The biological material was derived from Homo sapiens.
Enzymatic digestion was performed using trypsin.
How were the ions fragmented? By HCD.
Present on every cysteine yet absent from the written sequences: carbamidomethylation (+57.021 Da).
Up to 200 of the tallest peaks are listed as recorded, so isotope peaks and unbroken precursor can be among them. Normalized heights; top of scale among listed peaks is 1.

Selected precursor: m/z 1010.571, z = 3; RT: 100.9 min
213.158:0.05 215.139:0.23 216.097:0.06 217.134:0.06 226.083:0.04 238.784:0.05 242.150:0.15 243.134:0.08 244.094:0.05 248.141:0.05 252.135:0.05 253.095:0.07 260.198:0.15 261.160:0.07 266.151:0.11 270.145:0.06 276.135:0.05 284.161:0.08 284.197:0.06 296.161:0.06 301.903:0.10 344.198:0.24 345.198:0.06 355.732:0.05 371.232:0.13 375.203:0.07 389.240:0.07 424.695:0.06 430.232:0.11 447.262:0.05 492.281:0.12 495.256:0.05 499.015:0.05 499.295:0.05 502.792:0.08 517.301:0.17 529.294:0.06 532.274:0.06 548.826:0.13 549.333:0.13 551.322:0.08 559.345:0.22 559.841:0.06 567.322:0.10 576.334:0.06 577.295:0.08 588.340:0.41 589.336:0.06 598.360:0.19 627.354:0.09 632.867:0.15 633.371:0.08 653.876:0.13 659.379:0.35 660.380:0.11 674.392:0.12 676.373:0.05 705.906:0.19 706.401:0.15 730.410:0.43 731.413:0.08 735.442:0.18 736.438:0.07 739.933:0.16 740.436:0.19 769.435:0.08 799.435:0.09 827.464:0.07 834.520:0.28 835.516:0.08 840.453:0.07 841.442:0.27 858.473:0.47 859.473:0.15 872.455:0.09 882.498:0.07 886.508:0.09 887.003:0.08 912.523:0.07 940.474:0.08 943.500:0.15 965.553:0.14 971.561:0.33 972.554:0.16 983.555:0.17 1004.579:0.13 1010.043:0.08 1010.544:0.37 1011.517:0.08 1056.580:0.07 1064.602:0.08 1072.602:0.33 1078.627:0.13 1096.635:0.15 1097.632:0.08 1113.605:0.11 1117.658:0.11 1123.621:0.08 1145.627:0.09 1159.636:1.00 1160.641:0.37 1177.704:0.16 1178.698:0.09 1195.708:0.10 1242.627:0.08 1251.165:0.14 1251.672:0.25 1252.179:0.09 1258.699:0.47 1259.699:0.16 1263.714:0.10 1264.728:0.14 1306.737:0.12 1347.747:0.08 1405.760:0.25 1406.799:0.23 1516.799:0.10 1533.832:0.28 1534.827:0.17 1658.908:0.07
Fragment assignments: 260.20 y2 +LK | 389.24 y3 +E | 517.30 y4 +Q | 588.34 y5 +A | 659.38 y6 +A | 730.41 y7 +A | 858.47 y8 +Q | 971.56 y9 +L | 1072.60 y10 +T | 1159.64 y11 +S | 1258.70 y12 +V | 1405.76 y13 +F | 1533.83 y14 +Q | 215.14 b2 +LT | 627.35 b6 | 799.44 b8 +TA | 912.52 b9 +L | 983.56 b10 +A | 1096.64 b11 +L | 1195.71 b12 +V | 371.23 y3-H2O | 499.30 y4-H2O | 840.45 y8-H2O | 841.44 y8-NH3 | 1516.80 y14-NH3 | 344.20 b3-H2O | 965.55 b10-H2O | 1078.63 b11-H2O | 1177.70 b12-H2O | 1264.73 b13-H2O | 1004.58 precursor-H2O(3+) | 213.16 int. LV | 242.15 int. IQ | 243.13 int. EL | 248.14 int. QF-CO | 252.14 int. PAT-H2O | 266.15 int. PPA | 270.15 int. PAT | 276.14 int. QF | 284.20 int. ALV | 375.20 int. QFV | 430.23 int. STIQ | 551.32 int. PPATAL | 345.20 b3-H2O iso1 | 660.38 y6 iso1 | 731.41 y7 iso1 | 859.47 y8 iso1 | 1097.63 b11 iso1 | 1160.64 y11 iso1 | 1178.70 b12-H2O iso1 | 1259.70 y12 iso1 | 1534.83 y14 iso1
Suggested sequence: LTFPPATALALVSTIQFVSTLQAAAQELK (near certain)
Modified residues: none; Elemental formula: C140H229N33O41; Monoisotopic mass: 3028.6849 Da; Cleavages seen: 20 of 28; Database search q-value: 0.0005; Source protein: 2-(3-amino-3-carboxypropyl)histidine synthase subunit 1 (DPH1, Q9BZG8); Protein positions: 165-193; Taxon: Homo sapiens; Order taken from the database: L1-T2, F3-A6, T7-A8, S13-I15, L28-K29